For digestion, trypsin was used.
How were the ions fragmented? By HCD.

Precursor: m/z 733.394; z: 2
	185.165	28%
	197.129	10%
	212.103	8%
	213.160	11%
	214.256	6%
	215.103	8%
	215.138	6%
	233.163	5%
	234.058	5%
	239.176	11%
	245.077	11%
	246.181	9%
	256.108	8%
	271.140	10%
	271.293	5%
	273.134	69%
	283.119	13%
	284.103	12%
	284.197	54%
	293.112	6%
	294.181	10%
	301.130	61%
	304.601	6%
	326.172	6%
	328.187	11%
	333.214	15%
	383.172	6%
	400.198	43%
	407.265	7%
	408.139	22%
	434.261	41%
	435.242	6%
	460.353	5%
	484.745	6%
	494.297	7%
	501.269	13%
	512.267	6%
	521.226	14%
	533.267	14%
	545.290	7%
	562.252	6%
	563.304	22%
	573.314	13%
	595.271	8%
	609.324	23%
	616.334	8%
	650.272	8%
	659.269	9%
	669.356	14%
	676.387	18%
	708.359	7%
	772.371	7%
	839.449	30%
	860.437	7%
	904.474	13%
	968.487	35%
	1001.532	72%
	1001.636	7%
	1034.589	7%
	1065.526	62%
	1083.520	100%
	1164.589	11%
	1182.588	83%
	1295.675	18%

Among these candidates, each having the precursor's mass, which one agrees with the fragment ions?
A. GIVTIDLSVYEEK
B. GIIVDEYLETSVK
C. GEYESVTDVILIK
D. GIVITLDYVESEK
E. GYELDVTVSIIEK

It's B: GIIVDEYLETSVK.

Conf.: 0.99
Annotation:
- y2, 246.181
- y3, 333.214
- y4, 434.261
- y5, 563.304
- y6, 676.387
- y7, 839.449
- y8, 968.487
- y8(2+), 484.745
- y9, 1083.520
- y10, 1182.588
- y11, 1295.675
- b3, 284.197
- y5-H2O, 545.290
- b6-H2O, 609.324
- internal IV-CO, 185.165
- internal IV, 213.160
- internal VD, 215.103
- internal DE, 245.077
- internal EY, 293.112
- internal IVD, 328.187
- internal DEY, 408.139
- internal DEYL, 521.226
Probably co-isolated: NWVPPVISDYM(+15.99)K (2+, m/z 732.87): b2 301.130, b3 400.198, y5 659.269, y9 1065.526, y10 1164.589